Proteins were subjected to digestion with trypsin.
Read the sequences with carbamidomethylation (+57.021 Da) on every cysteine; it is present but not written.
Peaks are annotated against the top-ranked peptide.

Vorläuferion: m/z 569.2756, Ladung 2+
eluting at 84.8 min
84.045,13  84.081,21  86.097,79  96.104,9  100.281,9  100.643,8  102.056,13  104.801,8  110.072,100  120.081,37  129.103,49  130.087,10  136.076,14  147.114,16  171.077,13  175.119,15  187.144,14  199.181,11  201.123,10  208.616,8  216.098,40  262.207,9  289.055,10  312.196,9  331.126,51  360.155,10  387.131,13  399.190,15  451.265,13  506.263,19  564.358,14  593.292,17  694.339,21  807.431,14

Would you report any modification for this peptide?
None.

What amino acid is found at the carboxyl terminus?
Lysine (K).

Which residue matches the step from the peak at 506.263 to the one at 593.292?
That is a gap of 87.029, so it matches serine (S) (residue mass 87.032).

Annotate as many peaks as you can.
{"84.081": "imm. K-NH3", "86.097": "imm. L/I", "120.081": "imm. F", "129.103": "y1-H2O", "130.087": "y1-NH3", "147.114": "y1", "216.098": "b2", "331.126": "b3", "360.155": "internal-PFD", "506.263": "y4", "593.292": "y5", "694.339": "y6", "807.431": "y7"}

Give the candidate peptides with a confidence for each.
TNDLTSPFDK, probability 0.99

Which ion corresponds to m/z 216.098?
The peak at m/z 216.098 is b2: the first 2 residues (TN), charge 1+.